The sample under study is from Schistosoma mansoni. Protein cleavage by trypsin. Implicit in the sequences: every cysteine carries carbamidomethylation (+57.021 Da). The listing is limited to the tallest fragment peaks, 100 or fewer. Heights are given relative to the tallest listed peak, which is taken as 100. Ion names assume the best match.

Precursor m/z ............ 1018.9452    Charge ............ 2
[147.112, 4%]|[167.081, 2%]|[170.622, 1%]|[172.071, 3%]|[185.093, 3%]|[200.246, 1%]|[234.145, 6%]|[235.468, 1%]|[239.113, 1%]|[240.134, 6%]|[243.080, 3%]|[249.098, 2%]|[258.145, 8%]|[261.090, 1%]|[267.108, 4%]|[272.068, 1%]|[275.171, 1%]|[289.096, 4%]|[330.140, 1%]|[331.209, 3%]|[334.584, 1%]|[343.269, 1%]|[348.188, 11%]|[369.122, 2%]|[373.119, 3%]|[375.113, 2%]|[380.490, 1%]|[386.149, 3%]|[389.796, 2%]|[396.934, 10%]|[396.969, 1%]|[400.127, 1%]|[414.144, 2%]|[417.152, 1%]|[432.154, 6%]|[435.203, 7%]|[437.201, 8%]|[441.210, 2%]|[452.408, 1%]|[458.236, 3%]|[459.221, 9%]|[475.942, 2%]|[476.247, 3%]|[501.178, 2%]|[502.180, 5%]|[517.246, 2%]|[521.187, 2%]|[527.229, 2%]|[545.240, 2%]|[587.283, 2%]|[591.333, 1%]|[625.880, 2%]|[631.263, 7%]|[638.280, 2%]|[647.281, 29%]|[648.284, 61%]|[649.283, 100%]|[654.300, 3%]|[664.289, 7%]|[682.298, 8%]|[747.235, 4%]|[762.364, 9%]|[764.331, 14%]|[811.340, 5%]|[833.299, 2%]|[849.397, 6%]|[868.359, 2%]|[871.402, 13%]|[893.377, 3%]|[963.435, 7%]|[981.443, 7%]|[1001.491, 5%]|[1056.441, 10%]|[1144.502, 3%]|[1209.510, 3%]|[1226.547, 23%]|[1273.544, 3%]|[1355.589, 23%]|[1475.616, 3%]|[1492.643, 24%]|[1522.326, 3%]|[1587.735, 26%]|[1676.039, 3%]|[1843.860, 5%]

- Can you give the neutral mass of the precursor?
  The value is 2035.876 Da, the product of (m/z − 1.00728) and 2.

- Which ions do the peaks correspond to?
  - 147.112: y(1)
- 234.145: y(2)
- 348.188: y(3)
- 476.247: y(4)
- 764.331: y(6)
- 893.377: y(7)
- 1056.441: y(8)
- 1226.547: y(10)
- 1355.589: y(11)
- 1492.643: y(12)
- 261.090: b(2)
- 432.154: b(4)
- 545.240: b(5)
- 682.298: b(6)
- 811.340: b(7)
- 868.359: b(8)
- 981.443: b(9)
- 1144.502: b(10)
- 1273.544: b(11)
- 458.236: y(4)-H2O
- 459.221: y(4)-NH3
- 587.283: y(5)-NH3
- 1209.510: y(10)-NH3
- 1475.616: y(12)-NH3
- 243.080: b(2)-H2O
- 414.144: b(4)-H2O
- 527.229: b(5)-H2O
- 664.289: b(6)-H2O
- 963.435: b(9)-H2O
- 517.246: a(5)
- 654.300: a(6)
- 330.140: int. QNS
- 417.152: int. CQQ

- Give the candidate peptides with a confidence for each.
  EMGNIHEGLYECQQNSK (firm, 99%)

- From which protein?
  Basement membrane-specific heparan sulfate proteoglycan core protein (A0A5K4F322), residues 487 to 503; the same sequence is also encoded elsewhere (other genes: 1).

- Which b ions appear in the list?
  b2, b4, b5, b6, b7, b8, b9, b10 and b11.